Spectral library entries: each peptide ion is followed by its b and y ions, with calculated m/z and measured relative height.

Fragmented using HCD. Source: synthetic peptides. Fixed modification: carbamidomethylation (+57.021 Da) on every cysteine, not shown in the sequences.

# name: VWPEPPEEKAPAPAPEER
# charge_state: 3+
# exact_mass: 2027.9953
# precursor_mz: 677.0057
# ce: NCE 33
| Product m/z | Abund | Annotation |
| ----- | ----- | ----- |
| 175.119 | 4 | y1 |
| 286.155 | 14 | b2 |
| 304.162 | 6 | y2 |
| 349.677 | 9 | y6 2+ |
| 433.722 | 2 | y8 2+ |
| 530.257 | 8 | y4 |
| 582.290 | 2 | b10 2+ |
| 601.294 | 2 | y5 |
| 662.331 | 1 | y12 2+ |
| 698.347 | 20 | y6 |
| 710.857 | 9 | y13 2+ |
| 750.380 | 2 | b14 2+ |
| 759.383 | 100 | y14 2+ |
| 769.384 | 3 | y7 |
| 866.437 | 30 | y8 |
| 872.431 | 13 | y16 2+ |
| 937.474 | 10 | y9 |
| 1065.569 | 3 | y10 |
| 1194.611 | 2 | y11 |
| 1420.707 | 3 | y13 |

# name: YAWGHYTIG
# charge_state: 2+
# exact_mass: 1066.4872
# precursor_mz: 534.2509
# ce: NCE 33
| Product m/z | Abund | Annotation |
| ----- | ----- | ----- |
| 189.123 | 53 | y2 |
| 235.108 | 100 | b2 |
| 290.171 | 3 | y3 |
| 308.137 | 3 | b5 2+ |
| 389.669 | 9 | b6 2+ |
| 421.187 | 5 | b3 |
| 440.193 | 11 | b7 2+ |
| 478.208 | 6 | b4 |
| 590.293 | 28 | y5 |
| 615.267 | 68 | b5 |
| 647.315 | 24 | y6 |
| 778.331 | 31 | b6 |
| 833.394 | 47 | y7 |
| 879.378 | 86 | b7 |
| 904.431 | 24 | y8 |

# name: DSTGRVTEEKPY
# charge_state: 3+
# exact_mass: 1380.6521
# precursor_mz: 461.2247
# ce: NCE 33
| Product m/z | Abund | Annotation |
| ----- | ----- | ----- |
| 182.081 | 12 | y1 |
| 203.066 | 5 | b2 |
| 279.134 | 100 | y2 |
| 308.656 | 1 | b6 2+ |
| 407.229 | 4 | y3 |
| 511.269 | 2 | y8 2+ |
| 517.237 | 1 | b5 |
| 536.271 | 4 | y4 |
| 539.780 | 29 | y9 2+ |
| 590.304 | 16 | y10 2+ |
| 616.305 | 7 | b6 |
| 633.820 | 3 | y11 2+ |
| 665.314 | 3 | y5 |
| 766.362 | 1 | y6 |

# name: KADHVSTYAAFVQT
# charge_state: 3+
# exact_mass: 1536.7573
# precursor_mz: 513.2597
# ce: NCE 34
| Product m/z | Abund | Annotation |
| ----- | ----- | ----- |
| 120.066 | 71 | y1 |
| 200.139 | 2 | b2 |
| 226.616 | 2 | b4 2+ |
| 248.124 | 19 | y2 |
| 276.150 | 3 | b5 2+ |
| 315.166 | 3 | b3 |
| 319.666 | 6 | b6 2+ |
| 347.193 | 2 | y3 |
| 370.190 | 4 | b7 2+ |
| 451.722 | 27 | b8 2+ |
| 452.225 | 38 | b4 |
| 487.241 | 100 | b9 2+ |
| 522.759 | 88 | b10 2+ |
| 551.294 | 19 | b5 |
| 596.293 | 15 | b11 2+ |
| 638.326 | 6 | b6 |
| 739.373 | 9 | b7 |
| 902.437 | 10 | b8 |
| 973.474 | 21 | b9 |
| 1044.511 | 63 | b10 |
| 1191.579 | 17 | b11 |

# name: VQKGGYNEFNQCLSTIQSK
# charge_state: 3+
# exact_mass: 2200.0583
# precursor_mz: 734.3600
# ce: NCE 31
| Product m/z | Abund | Annotation |
| ----- | ----- | ----- |
| 147.113 | 11 | y1 |
| 228.134 | 33 | b2 |
| 234.145 | 33 | y2 |
| 356.229 | 3 | b3 |
| 362.203 | 38 | y3 |
| 374.193 | 2 | b7 2+ |
| 413.251 | 2 | b4 |
| 438.714 | 13 | b8 2+ |
| 468.745 | 4 | y8 2+ |
| 470.272 | 3 | b5 |
| 475.287 | 23 | y4 |
| 512.248 | 4 | b9 2+ |
| 532.774 | 3 | y9 2+ |
| 569.270 | 8 | b10 2+ |
| 576.335 | 30 | y5 |
| 589.795 | 2 | y10 2+ |
| 633.299 | 13 | b11 2+ |
| 663.367 | 100 | y6 |
| 713.314 | 5 | b12 2+ |
| 747.378 | 10 | b7 |
| 776.451 | 65 | y7 |
| 813.372 | 4 | b14 2+ |
| 876.421 | 28 | b8 |
| 936.482 | 61 | y8 |
| 987.473 | 12 | y17 2+ |
| 1023.489 | 14 | b9 |
| 1064.541 | 16 | y9 |
| 1137.532 | 11 | b10 |
| 1178.583 | 22 | y10 |
| 1265.591 | 7 | b11 |
| 1325.652 | 5 | y11 |

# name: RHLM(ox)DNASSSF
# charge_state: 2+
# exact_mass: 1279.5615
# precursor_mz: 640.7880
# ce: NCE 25
| Product m/z | Abund | Annotation |
| ----- | ----- | ----- |
| 166.086 | 49 | y1 |
| 253.118 | 100 | y2 |
| 294.167 | 13 | b2 |
| 340.150 | 29 | y3 |
| 392.182 | 20 | b6 2+ |
| 407.251 | 17 | b3 |
| 427.182 | 18 | y4 |
| 427.701 | 69 | b7 2+ |
| 471.217 | 51 | b8 2+ |
| 514.733 | 26 | b9 2+ |
| 554.287 | 16 | b4 |
| 558.249 | 32 | b10 2+ |
| 669.314 | 17 | b5 |
| 783.357 | 17 | b6 |
| 854.394 | 67 | b7 |
| 941.426 | 80 | b8 |
| 1028.458 | 83 | b9 |
| 1115.490 | 23 | b10 |

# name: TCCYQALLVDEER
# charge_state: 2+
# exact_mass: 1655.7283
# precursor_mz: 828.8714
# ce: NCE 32
| Product m/z | Abund | Annotation |
| ----- | ----- | ----- |
| 175.119 | 21 | y1 |
| 262.086 | 61 | b2 |
| 304.162 | 26 | y2 |
| 422.116 | 36 | b3 |
| 433.204 | 42 | y3 |
| 548.231 | 48 | y4 |
| 585.180 | 6 | b4 |
| 647.299 | 52 | y5 |
| 713.238 | 4 | b5 |
| 760.384 | 79 | y6 |
| 784.275 | 8 | b6 |
| 873.468 | 72 | y7 |
| 897.359 | 3 | b7 |
| 944.505 | 100 | y8 |
| 1072.563 | 60 | y9 |
| 1235.627 | 57 | y10 |
| 1395.657 | 59 | y11 |

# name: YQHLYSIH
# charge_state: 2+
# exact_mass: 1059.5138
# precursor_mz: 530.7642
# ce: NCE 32
| Product m/z | Abund | Annotation |
| ----- | ----- | ----- |
| 156.077 | 100 | y1 |
| 269.161 | 9 | y2 |
| 292.129 | 13 | b2 |
| 356.193 | 13 | y3 |
| 385.203 | 46 | y6 2+ |
| 429.188 | 25 | b3 |
| 449.233 | 1 | y7 2+ |
| 519.256 | 27 | y4 |
| 542.272 | 10 | b4 |
| 632.340 | 22 | y5 |
| 705.336 | 6 | b5 |
| 769.399 | 30 | y6 |
| 792.367 | 7 | b6 |
| 905.452 | 3 | b7 |

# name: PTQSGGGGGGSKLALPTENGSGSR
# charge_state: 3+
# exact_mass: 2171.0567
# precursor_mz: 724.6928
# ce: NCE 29
| Product m/z | Abund | Annotation |
| ----- | ----- | ----- |
| 175.119 | 1 | y1 |
| 199.108 | 11 | b2 |
| 327.166 | 6 | b3 |
| 414.198 | 5 | b4 |
| 452.710 | 20 | y9 2+ |
| 463.226 | 3 | y5 |
| 471.220 | 1 | b5 |
| 509.252 | 3 | y10 2+ |
| 542.773 | 6 | b13 2+ |
| 577.269 | 6 | y6 |
| 578.291 | 11 | b14 2+ |
| 634.833 | 4 | b15 2+ |
| 699.306 | 1 | b9 |
| 706.311 | 5 | y7 |
| 756.327 | 2 | b10 |
| 765.897 | 1 | y16 2+ |
| 794.408 | 2 | y17 2+ |
| 807.359 | 7 | y8 |
| 822.919 | 3 | y18 2+ |
| 843.359 | 5 | b11 |
| 851.429 | 5 | y19 2+ |
| 879.940 | 11 | y20 2+ |
| 904.412 | 100 | y9 |
| 923.456 | 20 | y21 2+ |
| 971.454 | 3 | b12 |
| 987.485 | 10 | y22 2+ |
| 999.480 | 1 | b23 2+ |
| 1017.496 | 16 | y10 |
| 1038.009 | 8 | y23 2+ |
| 1084.538 | 1 | b13 |
| 1088.533 | 17 | y11 |
| 1155.575 | 3 | b14 |
| 1201.617 | 7 | y12 |
| 1268.659 | 4 | b15 |

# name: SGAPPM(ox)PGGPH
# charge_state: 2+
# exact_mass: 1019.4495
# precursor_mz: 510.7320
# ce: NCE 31
| Product m/z | Abund | Annotation |
| ----- | ----- | ----- |
| 145.061 | 10 | b2 |
| 156.077 | 14 | y1 |
| 216.098 | 7 | b3 |
| 253.130 | 2 | y2 |
| 313.151 | 6 | b4 |
| 354.660 | 20 | y7 2+ |
| 403.187 | 100 | y8 2+ |
| 438.705 | 12 | y9 2+ |
| 464.225 | 19 | y5 |
| 467.216 | 3 | y10 2+ |
| 557.239 | 2 | b6 |
| 611.261 | 3 | y6 |
| 708.313 | 31 | y7 |
| 805.366 | 13 | y8 |